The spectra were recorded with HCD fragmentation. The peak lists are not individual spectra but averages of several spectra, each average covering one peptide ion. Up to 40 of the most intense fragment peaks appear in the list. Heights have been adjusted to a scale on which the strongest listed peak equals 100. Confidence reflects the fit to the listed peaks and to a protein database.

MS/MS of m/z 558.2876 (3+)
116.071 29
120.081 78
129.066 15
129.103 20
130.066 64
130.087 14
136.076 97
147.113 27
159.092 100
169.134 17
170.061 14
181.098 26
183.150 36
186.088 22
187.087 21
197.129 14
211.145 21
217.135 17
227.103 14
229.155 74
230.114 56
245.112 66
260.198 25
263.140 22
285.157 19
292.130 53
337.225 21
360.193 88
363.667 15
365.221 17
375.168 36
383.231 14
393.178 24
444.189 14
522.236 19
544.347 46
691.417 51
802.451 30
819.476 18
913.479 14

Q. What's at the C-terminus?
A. That is lysine (K).

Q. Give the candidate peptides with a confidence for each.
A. YQTFWQQFGQVLK - 0.99

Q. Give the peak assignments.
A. F immonium at 120.08, y1-H2O at 129.10, y1-NH3 at 130.09, Y immonium at 136.08, y1 at 147.11, W immonium at 159.09, internal GQ at 186.09, internal QT at 230.11, y2 at 260.20, internal GQV at 285.16, b2 at 292.13, b3-H2O at 375.17, b3 at 393.18, b4-H2O at 522.24, y5 at 544.35, y6 at 691.42, y7-NH3 at 802.45, y7 at 819.48